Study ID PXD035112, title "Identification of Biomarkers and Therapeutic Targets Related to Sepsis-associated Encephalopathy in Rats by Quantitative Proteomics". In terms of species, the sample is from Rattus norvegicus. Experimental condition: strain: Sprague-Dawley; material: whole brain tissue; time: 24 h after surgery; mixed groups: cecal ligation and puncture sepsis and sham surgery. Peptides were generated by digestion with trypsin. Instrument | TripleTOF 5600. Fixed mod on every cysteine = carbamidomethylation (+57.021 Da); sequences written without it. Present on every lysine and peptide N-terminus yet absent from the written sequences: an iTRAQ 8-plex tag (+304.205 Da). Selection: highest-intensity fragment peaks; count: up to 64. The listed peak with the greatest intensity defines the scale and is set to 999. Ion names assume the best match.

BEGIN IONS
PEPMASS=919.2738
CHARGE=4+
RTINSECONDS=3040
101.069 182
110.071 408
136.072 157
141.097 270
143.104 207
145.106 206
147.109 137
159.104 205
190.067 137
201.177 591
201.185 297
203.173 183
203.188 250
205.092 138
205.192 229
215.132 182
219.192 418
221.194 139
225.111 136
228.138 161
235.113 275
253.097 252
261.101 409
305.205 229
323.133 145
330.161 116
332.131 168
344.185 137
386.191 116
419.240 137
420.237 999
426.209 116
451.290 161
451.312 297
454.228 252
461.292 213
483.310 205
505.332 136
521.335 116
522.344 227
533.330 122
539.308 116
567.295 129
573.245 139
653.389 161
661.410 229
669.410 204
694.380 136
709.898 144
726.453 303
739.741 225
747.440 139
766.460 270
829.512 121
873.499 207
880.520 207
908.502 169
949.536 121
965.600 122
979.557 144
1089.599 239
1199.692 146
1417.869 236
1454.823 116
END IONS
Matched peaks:
| m/z | ion |
|---|---|
| 420.237 | b1 |
| 110.071 | H immonium |
| 726.453 | y4 |
| 451.312 | y1 |
| 766.460 | b8++ |
| 454.228 | PENL internal |
| 1089.599 | y7 |
| 522.344 | y2 |
| 873.499 | y5 |
| 880.520 | b10++ |
| 483.310 | b3++ |
| 669.410 | y3 |
| 653.389 | b6++ |
| 505.332 | a2 |
| 965.600 | b3 |
| 533.330 | b2 |
Best match: DLKPENLLIDHQGYIQVTDFGFAK
Confidence in the match: highly likely, 85%
Other candidates: n/a
Mods: only the fixed ones
Molecular formula: C148[13C]21H265N40[15N]3O47
Theoretical neutral mass: 3673.0284 Da
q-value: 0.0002
Source protein: cAMP-dependent protein kinase catalytic subunit beta (Prkacb, P68182)
Organism: Rattus norvegicus